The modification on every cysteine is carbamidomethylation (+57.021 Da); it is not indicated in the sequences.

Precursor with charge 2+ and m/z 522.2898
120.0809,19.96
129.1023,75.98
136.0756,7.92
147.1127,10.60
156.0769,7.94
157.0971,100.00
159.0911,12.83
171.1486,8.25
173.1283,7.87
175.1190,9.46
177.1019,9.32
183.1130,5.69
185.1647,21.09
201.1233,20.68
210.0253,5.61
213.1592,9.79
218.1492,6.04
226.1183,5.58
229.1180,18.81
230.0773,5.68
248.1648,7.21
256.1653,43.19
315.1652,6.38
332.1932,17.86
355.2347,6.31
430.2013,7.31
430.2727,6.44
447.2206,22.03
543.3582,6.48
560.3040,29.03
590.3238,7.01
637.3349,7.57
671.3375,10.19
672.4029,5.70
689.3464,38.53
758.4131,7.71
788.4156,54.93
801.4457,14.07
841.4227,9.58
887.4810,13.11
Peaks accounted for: 147.1127 [y1 +K]; 218.1492 [y2 +A]; 332.1932 [y3 +N]; 447.2206 [y4 +D]; 560.3040 [y5 +I]; 689.3464 [y6 +E]; 788.4156 [y7 +V]; 887.4810 [y8 +V]; 157.0971 [b1 +(carb)-L]; 256.1653 [b2 +V]; 355.2347 [b3 +V]; 201.1233 [y2-17]; 315.1652 [y3-17]; 671.3375 [y6-18]; 129.1023 [a1]; 229.1180 [internal-VE]; 230.0773 [internal-DN]
Match: (carb)-LVVEIDNAK
Conf.: very likely, 90%
Molecular formula: C45H78N12O16
Calculated mass: 1042.5659 Da
Precursor mass error: -0.8 ppm
Cleavages seen: 8 of 8
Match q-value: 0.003

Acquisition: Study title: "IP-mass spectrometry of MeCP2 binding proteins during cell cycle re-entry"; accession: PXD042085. Sample organism: Mus musculus. Total protein (1 mg) immunoprecipitated overnight at 4 °C with anti-MeCP2 or IgG, captured on Dynabeads, then analysed by LC-MS/MS on a Q Exactive. The sample was digested using trypsin. Spectra from Q Exactive.